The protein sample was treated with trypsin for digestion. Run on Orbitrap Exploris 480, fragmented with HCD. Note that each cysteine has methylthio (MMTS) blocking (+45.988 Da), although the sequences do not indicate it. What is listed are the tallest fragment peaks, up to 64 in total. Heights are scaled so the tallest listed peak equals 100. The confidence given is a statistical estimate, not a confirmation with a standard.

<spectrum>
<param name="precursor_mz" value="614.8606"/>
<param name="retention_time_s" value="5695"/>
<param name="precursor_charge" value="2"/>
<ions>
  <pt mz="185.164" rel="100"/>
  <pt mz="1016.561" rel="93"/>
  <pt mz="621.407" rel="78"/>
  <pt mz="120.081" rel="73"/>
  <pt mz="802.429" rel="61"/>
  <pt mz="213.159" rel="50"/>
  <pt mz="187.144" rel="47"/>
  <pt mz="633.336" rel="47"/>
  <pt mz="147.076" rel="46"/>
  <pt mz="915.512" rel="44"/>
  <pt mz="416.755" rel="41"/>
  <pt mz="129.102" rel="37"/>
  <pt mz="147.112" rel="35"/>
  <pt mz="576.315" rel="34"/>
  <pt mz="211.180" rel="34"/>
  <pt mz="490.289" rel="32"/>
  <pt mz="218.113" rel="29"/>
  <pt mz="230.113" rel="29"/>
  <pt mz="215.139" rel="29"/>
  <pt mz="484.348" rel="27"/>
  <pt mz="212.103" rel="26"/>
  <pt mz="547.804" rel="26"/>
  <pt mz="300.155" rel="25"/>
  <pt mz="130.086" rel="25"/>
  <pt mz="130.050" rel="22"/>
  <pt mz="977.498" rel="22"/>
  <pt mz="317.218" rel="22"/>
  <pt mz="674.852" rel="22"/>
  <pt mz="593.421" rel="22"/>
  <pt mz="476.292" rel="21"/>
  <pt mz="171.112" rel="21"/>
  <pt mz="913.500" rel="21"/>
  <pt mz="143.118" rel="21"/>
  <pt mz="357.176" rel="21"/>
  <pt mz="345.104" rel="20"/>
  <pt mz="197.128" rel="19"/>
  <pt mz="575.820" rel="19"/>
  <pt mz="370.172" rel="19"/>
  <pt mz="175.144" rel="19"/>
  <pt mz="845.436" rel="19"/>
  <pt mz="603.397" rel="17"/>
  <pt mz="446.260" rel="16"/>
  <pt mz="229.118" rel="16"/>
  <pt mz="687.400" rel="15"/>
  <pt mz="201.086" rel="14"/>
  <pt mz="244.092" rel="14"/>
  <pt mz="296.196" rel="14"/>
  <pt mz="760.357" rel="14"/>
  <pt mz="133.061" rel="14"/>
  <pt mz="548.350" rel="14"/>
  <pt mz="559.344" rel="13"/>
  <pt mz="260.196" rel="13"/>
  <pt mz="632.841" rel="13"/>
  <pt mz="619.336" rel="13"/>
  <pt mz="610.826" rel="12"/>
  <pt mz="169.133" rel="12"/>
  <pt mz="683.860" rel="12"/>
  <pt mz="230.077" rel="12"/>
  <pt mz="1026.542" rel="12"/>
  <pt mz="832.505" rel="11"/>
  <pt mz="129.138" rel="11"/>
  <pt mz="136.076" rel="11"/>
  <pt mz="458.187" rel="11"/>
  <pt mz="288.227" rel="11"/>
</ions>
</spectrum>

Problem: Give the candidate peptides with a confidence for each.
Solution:
1) VLTLDQLEGLK 99%

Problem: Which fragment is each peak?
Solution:
129.102,y1-H2O
130.086,y1-NH3
147.112,y1
185.164,a2
213.159,b2
260.196,y2
296.196,b3-H2O
300.155,int LEG
317.218,y3
357.176,int LDQ
446.260,y4
559.344,y5
687.400,y6
802.429,y7
915.512,y8
1016.561,y9

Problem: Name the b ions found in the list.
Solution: b2.

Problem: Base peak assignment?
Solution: m/z 185.164 is identified as a2, representing the first 2 residues (VL), charge 1+, minus CO.

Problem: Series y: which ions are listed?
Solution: y1, y2, y3, y4, y5, y6, y7, y8 and y9.

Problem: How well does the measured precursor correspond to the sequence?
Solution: Against the calculated m/z of 614.8610, the error is -0.7 ppm.